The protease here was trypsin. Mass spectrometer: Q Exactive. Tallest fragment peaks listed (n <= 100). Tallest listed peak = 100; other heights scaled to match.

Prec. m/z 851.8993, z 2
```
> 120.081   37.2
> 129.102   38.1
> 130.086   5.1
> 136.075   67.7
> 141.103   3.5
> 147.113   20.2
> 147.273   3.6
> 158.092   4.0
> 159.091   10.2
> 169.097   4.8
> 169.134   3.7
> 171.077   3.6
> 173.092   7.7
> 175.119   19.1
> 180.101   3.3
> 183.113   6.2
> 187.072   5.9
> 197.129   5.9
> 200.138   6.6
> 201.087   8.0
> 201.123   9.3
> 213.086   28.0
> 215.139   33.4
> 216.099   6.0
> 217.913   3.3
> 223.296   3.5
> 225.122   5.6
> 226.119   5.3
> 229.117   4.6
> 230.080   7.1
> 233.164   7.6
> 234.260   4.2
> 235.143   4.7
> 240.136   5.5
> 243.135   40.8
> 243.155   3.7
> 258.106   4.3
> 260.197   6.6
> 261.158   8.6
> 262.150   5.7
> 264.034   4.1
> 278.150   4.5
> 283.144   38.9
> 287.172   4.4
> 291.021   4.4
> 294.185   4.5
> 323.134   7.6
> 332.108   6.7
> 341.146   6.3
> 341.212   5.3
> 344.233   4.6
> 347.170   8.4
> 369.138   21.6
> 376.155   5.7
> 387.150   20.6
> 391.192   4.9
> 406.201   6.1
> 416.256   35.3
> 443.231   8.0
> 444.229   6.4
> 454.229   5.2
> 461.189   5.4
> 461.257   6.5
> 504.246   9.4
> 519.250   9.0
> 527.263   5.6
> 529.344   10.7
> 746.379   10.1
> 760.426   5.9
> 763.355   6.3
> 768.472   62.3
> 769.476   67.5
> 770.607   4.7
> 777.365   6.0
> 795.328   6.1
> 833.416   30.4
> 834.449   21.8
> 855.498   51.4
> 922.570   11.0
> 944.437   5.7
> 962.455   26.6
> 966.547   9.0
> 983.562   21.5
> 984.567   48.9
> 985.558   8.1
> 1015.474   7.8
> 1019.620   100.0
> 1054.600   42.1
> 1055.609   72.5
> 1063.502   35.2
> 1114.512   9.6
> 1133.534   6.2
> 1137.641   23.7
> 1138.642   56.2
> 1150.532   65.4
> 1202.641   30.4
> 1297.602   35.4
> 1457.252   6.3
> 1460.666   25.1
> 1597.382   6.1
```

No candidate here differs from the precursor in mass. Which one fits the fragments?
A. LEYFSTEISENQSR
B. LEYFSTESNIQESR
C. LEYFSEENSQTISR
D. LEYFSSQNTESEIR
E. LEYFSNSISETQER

B, which is LEYFSTESNIQESR. A count of matched b and y ions gives 11 for A, 13 for B, 8 for C, 7 for D and 7 for E.

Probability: 0.99
Assignments:
120.081,immonium F
136.075,immonium Y
158.092,y1-17
175.119,y1
215.139,a2
225.122,b2-18
243.135,b2
262.150,y2
391.192,y3
406.201,b3
519.250,y4
746.379,y6
833.416,y7
944.437,y8-18
962.455,y8
1063.502,y9
1150.532,y10
1297.602,y11
1460.666,y12